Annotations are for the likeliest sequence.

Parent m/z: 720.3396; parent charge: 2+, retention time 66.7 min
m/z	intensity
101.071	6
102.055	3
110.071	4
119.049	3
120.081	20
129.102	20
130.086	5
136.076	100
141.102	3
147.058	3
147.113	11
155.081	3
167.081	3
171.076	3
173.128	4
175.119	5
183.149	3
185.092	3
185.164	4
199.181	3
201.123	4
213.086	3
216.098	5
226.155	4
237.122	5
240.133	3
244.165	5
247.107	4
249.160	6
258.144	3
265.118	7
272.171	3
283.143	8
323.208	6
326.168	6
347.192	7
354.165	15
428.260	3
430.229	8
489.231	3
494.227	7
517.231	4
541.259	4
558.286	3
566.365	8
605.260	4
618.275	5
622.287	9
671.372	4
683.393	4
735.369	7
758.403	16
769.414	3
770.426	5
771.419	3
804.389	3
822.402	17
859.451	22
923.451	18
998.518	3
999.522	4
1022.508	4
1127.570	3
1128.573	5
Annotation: y1 = 147.113, y3 = 347.192, y4 = 494.227, y5 = 622.287, y6 = 735.369, y7 = 822.402, y8 = 923.451, b3 = 354.165, b4 = 517.231, b5 = 618.275, y1-H2O = 129.102, y1-NH3 = 130.086, y2-H2O = 258.144, y4-CH4SO = 430.229, y5-CH4SO = 558.286, y5-NH3 = 605.260, y6-CH4SO = 671.372, y7-CH4SO = 758.403, y7-H2O = 804.389, y8-CH4SO = 859.451, y9-CH4SO = 1022.508, a2 = 213.086, a3 = 326.168, a4 = 489.231, internal-SL-CO = 173.128, internal-SL = 201.123, internal-YT-CO = 237.122, internal-YT-H2O = 247.107, internal-YT = 265.118, imm(Q) = 101.071, imm(E) = 102.055, imm(Y) = 136.076
Ranking:
* [-17.0265]-QELYTSLQM[+15.9949]AEK, 0.99
Mods: cyclisation to pyroglutamate on the N-terminus and oxidation on M9; Elemental formula: C62H98N14O23S; Theoretical neutral mass: 1438.6650 Da; Precursor error: -0.2 ppm; Share of listed intensity explained: 70%; Bond coverage: 8 of 11; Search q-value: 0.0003; Precursor neutral mass: 1438.665 Da; Residues the ladder does not order: Q1-L3, A10-E11

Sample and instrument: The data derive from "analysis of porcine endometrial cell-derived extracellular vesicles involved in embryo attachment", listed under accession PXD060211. The specimen is from Sus scrofa domesticus. The sample: strain: primary endometrial cells; material: extracellular vesicles from cell culture medium; medium: DMEM without fetal bovine serum. Protease: trypsin. The instrument in this experiment was Q Exactive.